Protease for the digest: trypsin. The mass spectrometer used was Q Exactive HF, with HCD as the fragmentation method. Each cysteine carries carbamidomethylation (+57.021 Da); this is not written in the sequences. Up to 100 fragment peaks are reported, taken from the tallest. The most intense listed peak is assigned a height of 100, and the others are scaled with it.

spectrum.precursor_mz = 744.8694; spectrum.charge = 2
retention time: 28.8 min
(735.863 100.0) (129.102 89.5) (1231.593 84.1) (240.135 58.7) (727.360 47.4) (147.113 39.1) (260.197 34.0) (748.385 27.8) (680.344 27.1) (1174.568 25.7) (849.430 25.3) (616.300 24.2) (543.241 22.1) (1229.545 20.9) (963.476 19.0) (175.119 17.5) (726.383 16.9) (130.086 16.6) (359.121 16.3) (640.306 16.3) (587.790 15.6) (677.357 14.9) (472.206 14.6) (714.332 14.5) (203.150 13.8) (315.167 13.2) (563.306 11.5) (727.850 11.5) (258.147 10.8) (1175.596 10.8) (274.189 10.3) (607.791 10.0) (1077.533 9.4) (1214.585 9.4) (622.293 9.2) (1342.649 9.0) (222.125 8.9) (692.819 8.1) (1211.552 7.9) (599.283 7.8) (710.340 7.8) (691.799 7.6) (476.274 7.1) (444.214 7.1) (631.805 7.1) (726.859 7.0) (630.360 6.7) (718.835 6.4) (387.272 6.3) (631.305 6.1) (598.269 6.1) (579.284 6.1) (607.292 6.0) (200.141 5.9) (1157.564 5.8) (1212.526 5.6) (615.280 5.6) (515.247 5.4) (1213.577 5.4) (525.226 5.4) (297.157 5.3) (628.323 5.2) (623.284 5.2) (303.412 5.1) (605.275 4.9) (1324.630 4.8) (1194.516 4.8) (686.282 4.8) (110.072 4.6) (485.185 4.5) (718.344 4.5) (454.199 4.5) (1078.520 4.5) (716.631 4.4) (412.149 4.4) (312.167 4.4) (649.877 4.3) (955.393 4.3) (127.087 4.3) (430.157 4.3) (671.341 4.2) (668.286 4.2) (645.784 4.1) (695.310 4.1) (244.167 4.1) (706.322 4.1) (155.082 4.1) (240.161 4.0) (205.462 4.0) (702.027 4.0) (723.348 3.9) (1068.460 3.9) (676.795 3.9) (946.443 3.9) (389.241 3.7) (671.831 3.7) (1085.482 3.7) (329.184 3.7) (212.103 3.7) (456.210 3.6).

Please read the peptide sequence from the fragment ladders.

The precursor's neutral mass is 1487.724 Da, given m/z 744.8694 and charge 2+.

Reading the y ions from the C-terminus, with water plus a proton (19.018) as the start:
y1 147.113: +128.095 = K
y2 260.197: +113.084 = L/I
y3 389.241: +129.044 = E
y4 476.274: +87.033 = S
y5 563.306: +87.032 = S
y6 677.357: +114.051 = N
y7 748.385: +71.028 = A
y8 849.430: +101.045 = T
y9 963.476: +114.046 = N
y10 1077.533: +114.057 = N
y11 1174.568: +97.035 = P
y12 1231.593: +57.025 = G
Interval from the last y ion to the full peptide (MH+): 257.14 = maybe E + K, or R + T; order not shown

b series from the N-terminal end, starting value H+ (1.007):
b2 258.147: +257.140 = maybe E + K, or R + T; order not shown
b3 315.167: +57.020 = G
b ion 640.306: +325.139 = residues left unassigned
b ion 1229.545: +589.239 = residues left unassigned
Mass difference, last b ion to MH+ minus H2O: 241.18 = maybe K + L/I; order not shown

So far the sequence reads <257.140>GPNNTANSSELK, with masses in place of the unread parts. Each L may be isoleucine.

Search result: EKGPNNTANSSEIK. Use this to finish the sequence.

EK accounts for the 257.140 gap (calc. 257.138).
Calculated mass 1487.722 Da; observed 1487.724 Da.

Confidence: 99%
Annotation: 147.113 y1 | 260.197 y2 | 389.241 y3 | 476.274 y4 | 563.306 y5 | 677.357 y6 | 748.385 y7 | 849.430 y8 | 963.476 y9 | 1077.533 y10 | 1174.568 y11 | 587.790 y11^2+ | 1231.593 y12 | 616.300 y12^2+ | 680.344 y13^2+ | 258.147 b2 | 315.167 b3 | 640.306 b6 | 1229.545 b12 | 615.280 b12^2+ | 129.102 y1-H2O | 130.086 y1-NH3 | 946.443 y9-NH3 | 579.284 y11-NH3^2+ | 1213.577 y12-H2O | 607.292 y12-H2O^2+ | 607.791 y12-NH3^2+ | 671.341 y13-H2O^2+ | 671.831 y13-NH3^2+ | 240.135 b2-H2O | 297.157 b3-H2O | 622.293 b6-H2O | 623.284 b6-NH3 | 723.348 b7-H2O | 1212.526 b12-NH3 | 1324.630 b13-H2O | 735.863 precursor-H2O^2+ | 127.087 internal-GP-CO | 155.082 internal-GP | 212.103 internal-PN